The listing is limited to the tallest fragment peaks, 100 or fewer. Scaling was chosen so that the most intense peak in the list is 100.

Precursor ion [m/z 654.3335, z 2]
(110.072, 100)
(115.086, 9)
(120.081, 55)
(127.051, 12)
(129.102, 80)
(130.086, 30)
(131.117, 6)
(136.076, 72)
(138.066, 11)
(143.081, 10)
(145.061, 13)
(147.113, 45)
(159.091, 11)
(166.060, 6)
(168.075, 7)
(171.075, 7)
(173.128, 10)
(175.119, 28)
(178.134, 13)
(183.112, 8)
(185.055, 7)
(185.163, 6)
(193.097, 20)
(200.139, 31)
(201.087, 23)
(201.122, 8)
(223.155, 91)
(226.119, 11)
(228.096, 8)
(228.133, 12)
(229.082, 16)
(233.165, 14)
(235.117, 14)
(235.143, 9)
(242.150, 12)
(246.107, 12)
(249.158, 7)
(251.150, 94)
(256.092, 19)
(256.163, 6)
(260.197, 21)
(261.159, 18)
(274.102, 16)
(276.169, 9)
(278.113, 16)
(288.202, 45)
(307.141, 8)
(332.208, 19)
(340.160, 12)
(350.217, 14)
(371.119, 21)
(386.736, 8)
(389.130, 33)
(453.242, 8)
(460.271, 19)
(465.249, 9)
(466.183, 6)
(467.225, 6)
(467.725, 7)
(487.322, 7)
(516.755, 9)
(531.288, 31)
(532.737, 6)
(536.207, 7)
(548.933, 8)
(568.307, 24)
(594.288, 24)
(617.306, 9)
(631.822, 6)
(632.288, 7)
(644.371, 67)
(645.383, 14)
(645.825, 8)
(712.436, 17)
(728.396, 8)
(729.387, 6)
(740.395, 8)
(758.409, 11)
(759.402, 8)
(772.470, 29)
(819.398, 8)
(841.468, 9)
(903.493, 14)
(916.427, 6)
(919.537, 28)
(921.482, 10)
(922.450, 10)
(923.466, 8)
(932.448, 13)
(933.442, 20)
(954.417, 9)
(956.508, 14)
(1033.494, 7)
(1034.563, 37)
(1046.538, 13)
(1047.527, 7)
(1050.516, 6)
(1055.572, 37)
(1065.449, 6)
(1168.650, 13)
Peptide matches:
* [+57.0215]-DTDFKLNELR, probability 0.80
* D[+57.0215]TDFKLNELR, probability 0.05
Positional isomers that this scan does not fully resolve.
Source protein: Serotransferrin (TF, Q29443)
Observed mass: 1306.652 Da
Explained peaks for the leading candidate:
ion	m/z
y5+	644.371
imm(F)	120.081
y2+	288.202
y8+	1034.563
b3+	389.130
y4+	531.288
y6+	772.470
y1+	175.119
y7+	919.537
y9++	568.307
b3-H2O+	371.119
b2-H2O+	256.092
y7++	460.271
b2+	274.102
a1+	145.061
a2+	246.107
y6++	386.736
prec-NH3++	645.825

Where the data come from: The sample derives from Homo sapiens. The study asks which proteins glioblastoma cells secrete under hypoxia in a PERK-dependent way. Conditioned serum-free media from LN308 cells were collected after 72 h under hypoxia or normoxia, with or without the PERK inhibitor GSK2606414, and analysed by label-free shotgun proteomics. The proteins were cleaved with trypsin. Data were collected with HCD fragmentation on Q Exactive.